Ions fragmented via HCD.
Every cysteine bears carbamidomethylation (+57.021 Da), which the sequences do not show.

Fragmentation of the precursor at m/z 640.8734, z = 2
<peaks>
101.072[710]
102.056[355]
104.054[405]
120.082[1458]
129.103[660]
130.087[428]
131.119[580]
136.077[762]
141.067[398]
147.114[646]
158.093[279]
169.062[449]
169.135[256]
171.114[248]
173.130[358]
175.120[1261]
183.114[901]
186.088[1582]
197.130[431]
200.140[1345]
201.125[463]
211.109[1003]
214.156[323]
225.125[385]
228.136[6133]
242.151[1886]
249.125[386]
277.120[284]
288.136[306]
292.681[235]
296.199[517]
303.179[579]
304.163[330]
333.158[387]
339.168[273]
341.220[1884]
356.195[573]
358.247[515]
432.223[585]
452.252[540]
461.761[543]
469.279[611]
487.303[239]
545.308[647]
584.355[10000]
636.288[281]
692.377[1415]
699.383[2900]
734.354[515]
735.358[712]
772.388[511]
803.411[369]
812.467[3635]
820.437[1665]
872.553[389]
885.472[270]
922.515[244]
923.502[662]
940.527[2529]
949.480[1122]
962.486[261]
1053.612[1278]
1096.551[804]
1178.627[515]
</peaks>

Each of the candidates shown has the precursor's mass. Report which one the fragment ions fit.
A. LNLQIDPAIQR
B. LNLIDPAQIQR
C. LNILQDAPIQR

Choice A (LNLQIDPAIQR). Totals of matched b and y ions: 12 for A, 6 for B and 9 for C.

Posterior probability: 99%
Peaks accounted for:
101.072: Q immonium
158.093: y1-NH3
175.120: y1
200.140: a2
211.109: b2-NH3
214.156: internal LQ-CO
228.136: b2
242.151: internal LQ
292.681: y5 2+
303.179: y2
341.220: b3
356.195: internal NLQ
452.252: b4-NH3
461.761: y8-H2O 2+
469.279: b4
487.303: y4
584.355: y5
699.383: y6
812.467: y7
922.515: y8-H2O
923.502: y8-NH3
940.527: y8
1053.612: y9